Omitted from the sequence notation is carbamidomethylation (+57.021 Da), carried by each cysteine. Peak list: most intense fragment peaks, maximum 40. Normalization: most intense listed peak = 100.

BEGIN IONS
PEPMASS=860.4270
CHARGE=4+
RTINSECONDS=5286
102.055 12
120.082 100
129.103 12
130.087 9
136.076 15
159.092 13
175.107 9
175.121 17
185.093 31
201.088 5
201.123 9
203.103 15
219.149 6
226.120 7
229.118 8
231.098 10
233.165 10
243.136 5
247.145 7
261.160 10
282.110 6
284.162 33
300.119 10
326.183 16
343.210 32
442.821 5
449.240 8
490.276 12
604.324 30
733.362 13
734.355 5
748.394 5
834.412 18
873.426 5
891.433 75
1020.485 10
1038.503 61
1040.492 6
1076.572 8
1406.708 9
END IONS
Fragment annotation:
| m/z | ion |
|---|---|
| 175.121 | y1 |
| 343.210 | y3 |
| 490.276 | y4 |
| 604.324 | y5 |
| 733.362 | y6 |
| 834.412 | y7 |
| 891.433 | y8 |
| 1038.503 | y9 |
| 203.103 | b2 |
| 449.240 | b4 |
| 326.183 | y3-17 |
| 873.426 | y8-18 |
| 1020.485 | y9-18 |
| 185.093 | b2-18 |
| 284.162 | b3-18 |
| 175.107 | a2 |
| 201.088 | internal AE |
| 201.123 | internal TV |
| 219.149 | internal VF-28 |
| 229.118 | internal DI |
| 231.098 | internal TE |
| 233.165 | internal FL-28 |
| 243.136 | internal EI |
| 247.145 | internal VF |
| 261.160 | internal FL |
| 102.055 | imm E |
| 120.082 | imm F |
| 136.076 | imm Y |
Leading candidate: TTVFLSDINNFAEMNKVYAEIFGTENFPAR
Probability correct: 90%
Precursor error: +5.4 ppm
Cleavages seen: 10 of 29
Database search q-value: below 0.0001
Protein match: Ketoacid-binding protein (yjgF, A0A0B7GPA7)
Order not fixed by the main ion series: V3-F4, L5-I21, P28-A29

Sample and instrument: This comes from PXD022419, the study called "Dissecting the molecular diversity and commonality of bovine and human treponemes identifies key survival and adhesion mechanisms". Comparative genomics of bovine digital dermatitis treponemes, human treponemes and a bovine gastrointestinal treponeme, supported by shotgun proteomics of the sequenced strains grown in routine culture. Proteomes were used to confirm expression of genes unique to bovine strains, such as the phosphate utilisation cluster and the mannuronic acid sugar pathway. Sample details: material: cell pellet. Proteins were digested with trypsin. The spectra were recorded on Q Exactive.